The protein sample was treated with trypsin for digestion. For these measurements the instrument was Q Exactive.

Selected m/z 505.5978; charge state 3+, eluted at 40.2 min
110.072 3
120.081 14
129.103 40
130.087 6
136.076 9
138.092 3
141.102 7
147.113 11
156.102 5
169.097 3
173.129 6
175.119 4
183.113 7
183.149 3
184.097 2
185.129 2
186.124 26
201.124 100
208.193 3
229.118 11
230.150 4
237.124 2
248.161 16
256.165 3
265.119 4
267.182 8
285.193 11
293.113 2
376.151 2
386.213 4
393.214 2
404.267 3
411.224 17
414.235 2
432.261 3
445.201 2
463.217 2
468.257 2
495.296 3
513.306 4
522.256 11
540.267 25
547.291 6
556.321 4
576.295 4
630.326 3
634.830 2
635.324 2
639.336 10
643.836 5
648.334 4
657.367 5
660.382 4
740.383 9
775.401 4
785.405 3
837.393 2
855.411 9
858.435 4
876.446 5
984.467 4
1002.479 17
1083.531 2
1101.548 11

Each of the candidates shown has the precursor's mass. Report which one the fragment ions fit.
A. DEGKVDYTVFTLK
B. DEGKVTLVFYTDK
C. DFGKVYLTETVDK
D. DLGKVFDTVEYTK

It is D, DLGKVFDTVEYTK. Tally of matched b and y ions: 1 for A, 1 for B, 2 for C and 15 for D.

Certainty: 99%
Peaks accounted for: y1 = 147.113; y2 = 248.161; y3 = 411.224; y4 = 540.267; y5 = 639.336; y6 = 740.383; y7 = 855.411; y8 = 1002.479; y9 = 1101.548; y11^2 = 643.836; b2 = 229.118; b4 = 414.235; b5 = 513.306; b7 = 775.401; b8 = 876.446; y1-H2O = 129.103; y1-NH3 = 130.087; y2-H2O = 230.150; y3-H2O = 393.214; y4-H2O = 522.256; y7-H2O = 837.393; y8-H2O = 984.467; y9-H2O = 1083.531; y11-H2O^2 = 634.830; y11-NH3^2 = 635.324; b5-H2O = 495.296; b8-H2O = 858.435; a2 = 201.124; int. GK = 186.124; int. YT-CO = 237.124; int. YT = 265.119; int. GKV = 285.193; int. EY = 293.113; int. GKVF = 432.261; int. VFDT = 463.217; Imm-F = 120.081; Imm-Y = 136.076